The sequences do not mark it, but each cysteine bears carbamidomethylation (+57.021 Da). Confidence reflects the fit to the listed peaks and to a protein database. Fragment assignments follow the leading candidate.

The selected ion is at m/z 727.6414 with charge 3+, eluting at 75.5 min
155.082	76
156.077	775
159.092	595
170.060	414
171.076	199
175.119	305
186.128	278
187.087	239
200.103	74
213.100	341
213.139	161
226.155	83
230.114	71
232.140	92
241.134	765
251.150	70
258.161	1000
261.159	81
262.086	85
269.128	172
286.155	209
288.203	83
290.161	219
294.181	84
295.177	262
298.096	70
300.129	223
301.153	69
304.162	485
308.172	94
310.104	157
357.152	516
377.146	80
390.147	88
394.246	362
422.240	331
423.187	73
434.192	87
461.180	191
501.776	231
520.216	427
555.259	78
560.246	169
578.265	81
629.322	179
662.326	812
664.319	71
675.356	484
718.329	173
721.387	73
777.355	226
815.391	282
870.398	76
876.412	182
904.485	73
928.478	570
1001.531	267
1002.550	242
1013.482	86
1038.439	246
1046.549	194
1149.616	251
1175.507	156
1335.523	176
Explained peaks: 156.077: y1, 159.092: imm W, 213.100: y2, 258.161: a2, 286.155: b2, 300.129: y3, 301.153: internal-TQA, 357.152: y4, 390.147: internal-CTQ, 461.180: internal-CTQA, 520.216: y5, 1038.439: y10, 1335.523: y12
Possible identities:
* WVCTQAVCHGTCSIYGSGH picked at isotope +1 0.85
Chemical formula: C91H134N28O29S3 | Backbone bonds with an ion: 8 of 18 | Neutral mass: 2179.902 Da (M+1 peak) | Residues whose order the peaks leave open: W1-V2, C3-V7, C8-H9, G10-I14

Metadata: Organism: Homo sapiens. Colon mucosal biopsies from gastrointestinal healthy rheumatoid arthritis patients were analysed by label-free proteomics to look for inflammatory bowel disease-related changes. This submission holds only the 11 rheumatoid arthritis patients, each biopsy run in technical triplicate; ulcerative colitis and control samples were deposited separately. Sample conditions: material: colon mucosa biopsy; clinical group: rheumatoid arthritis, gastrointestinal healthy; method: label-free LC-MS/MS, Q Exactive Plus, positive DDA. Peptide fragmentation: HCD.